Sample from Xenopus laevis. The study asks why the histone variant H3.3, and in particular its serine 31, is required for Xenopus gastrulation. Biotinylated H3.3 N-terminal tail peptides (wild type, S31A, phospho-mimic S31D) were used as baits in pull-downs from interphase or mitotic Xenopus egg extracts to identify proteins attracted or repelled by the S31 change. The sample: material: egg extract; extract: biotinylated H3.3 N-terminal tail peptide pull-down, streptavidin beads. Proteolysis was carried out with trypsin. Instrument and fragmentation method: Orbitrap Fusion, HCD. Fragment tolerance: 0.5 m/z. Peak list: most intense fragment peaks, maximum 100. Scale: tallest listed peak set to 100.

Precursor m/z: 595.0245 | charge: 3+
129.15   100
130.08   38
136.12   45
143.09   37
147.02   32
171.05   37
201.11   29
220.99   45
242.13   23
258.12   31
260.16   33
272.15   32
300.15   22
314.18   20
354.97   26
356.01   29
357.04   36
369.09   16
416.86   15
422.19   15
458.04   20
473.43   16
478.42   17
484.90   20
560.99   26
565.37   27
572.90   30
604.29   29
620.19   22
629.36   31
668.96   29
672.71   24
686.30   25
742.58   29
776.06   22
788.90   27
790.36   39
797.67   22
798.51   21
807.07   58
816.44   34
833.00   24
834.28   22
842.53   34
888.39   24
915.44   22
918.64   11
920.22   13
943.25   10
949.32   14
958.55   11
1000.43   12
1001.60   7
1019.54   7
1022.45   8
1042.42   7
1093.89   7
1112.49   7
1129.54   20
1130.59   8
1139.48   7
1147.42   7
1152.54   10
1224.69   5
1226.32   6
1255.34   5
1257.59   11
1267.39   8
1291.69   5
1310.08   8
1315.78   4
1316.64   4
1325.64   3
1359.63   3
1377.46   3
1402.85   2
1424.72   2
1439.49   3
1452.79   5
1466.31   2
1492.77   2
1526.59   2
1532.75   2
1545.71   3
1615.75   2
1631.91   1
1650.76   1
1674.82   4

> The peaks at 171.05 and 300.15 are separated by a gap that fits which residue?
gap=129.10; residue=glutamate (E); residue mass=129.04

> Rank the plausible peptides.
1) VAELLKEIAGLKEELK [high, 99%]

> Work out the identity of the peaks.
147.02  y_1
260.16  y_2
816.44  y_7
1000.43  y_9
1129.54  y_10
565.37  y_10²⁺
1257.59  y_11
629.36  y_11²⁺
686.30  y_12²⁺
742.58  y_13²⁺
807.07  y_14²⁺
842.53  y_15²⁺
171.05  b_2
300.15  b_3
129.15  y_1-H2O
242.13  y_2-H2O
1112.49  y_10-NH3
143.09  a_2
272.15  a_3
1001.60  y_9 iso1
1130.59  y_10 iso1

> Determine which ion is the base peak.
Identity of m/z 129.15: y_1-H2O - the last residue (K), charge 1+ after loss of water.